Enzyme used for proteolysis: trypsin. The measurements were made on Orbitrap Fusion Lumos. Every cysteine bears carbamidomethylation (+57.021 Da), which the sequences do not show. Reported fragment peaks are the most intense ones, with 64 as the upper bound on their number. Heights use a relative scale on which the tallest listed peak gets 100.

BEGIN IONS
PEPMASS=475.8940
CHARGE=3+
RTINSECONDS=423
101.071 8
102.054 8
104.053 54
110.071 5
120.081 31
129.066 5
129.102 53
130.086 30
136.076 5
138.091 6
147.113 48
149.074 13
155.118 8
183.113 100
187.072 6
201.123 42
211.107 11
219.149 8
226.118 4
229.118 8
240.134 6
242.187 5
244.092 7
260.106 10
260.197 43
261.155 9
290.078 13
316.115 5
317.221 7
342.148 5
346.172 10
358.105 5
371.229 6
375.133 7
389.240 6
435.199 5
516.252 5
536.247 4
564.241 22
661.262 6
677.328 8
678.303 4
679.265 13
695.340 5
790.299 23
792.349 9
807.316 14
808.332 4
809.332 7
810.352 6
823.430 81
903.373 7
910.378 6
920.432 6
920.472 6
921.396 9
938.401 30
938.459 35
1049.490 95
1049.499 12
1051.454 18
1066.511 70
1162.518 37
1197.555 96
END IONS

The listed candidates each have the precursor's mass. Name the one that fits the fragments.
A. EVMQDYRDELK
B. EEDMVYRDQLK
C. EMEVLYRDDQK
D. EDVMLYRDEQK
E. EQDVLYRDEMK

A
Number of matched b and y ions: 8 for A, 2 for B, 2 for C, 2 for D and 1 for E.

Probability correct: 99%
What each peak is: 101.071 immonium Q | 102.054 a1 | 104.053 immonium M | 129.102 y1-H2O | 130.086 y1-NH3 | 136.076 immonium Y | 147.113 y1 | 201.123 a2 | 211.107 b2-H2O | 229.118 b2 | 242.187 y2-H2O | 244.092 internal QD | 260.106 internal MQ | 260.197 y2 | 342.148 b3-H2O | 371.229 y3-H2O | 375.133 internal MQD | 389.240 y3 | 435.199 internal DYR | 564.241 internal YRDE | 823.430 y6 | 938.459 y7 | 1049.490 y8-NH3 | 1066.511 y8 | 1197.555 y9